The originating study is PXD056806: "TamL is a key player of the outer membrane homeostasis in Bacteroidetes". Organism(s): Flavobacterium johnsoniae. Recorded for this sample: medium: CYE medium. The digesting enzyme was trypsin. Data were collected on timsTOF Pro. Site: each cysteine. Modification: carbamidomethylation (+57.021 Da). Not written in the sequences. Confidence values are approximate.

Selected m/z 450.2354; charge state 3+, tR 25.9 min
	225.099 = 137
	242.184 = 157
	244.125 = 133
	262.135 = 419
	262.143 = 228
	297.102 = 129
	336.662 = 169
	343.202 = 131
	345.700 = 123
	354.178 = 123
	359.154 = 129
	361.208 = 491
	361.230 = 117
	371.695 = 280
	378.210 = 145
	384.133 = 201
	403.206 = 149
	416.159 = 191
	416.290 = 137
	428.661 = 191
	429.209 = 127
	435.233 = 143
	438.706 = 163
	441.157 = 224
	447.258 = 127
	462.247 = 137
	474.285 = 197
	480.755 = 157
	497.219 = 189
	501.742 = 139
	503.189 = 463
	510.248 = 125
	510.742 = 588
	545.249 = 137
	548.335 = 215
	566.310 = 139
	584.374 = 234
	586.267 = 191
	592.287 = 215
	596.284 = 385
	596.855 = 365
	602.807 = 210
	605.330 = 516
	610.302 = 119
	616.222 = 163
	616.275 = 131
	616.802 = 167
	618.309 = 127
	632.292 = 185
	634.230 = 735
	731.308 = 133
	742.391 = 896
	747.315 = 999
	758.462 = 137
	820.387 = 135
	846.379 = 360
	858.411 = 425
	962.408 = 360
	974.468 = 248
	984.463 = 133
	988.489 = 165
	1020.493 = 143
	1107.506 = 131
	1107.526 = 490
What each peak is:
m/z 262.143: y2 +DK
m/z 361.208: y3 +V
m/z 474.285: y4 +L
m/z 605.330: y5 +M
m/z 742.391: y6 +H
m/z 371.695: y6++
m/z 429.209: y7++ +D
m/z 1020.493: y8 +Y
m/z 510.742: y8++
m/z 1107.506: y9 +S
m/z 618.309: y10++ +K
m/z 242.184: b2 +LK
m/z 988.489: b8
m/z 244.125: y2-H2O
m/z 343.202: y3-H2O
m/z 501.742: y8-H2O++
m/z 545.249: y9-H2O++
m/z 384.133: int DHM
m/z 497.219: int DHML
m/z 503.189: int SYDH
Top candidate: LKSYDHMLVDK
Estimated confidence: 0.99
Also possible: -
Elemental formula: C60H97N15O18S | Taxon: Flavobacterium johnsoniae | Order not fixed by the main ion series: D10-K11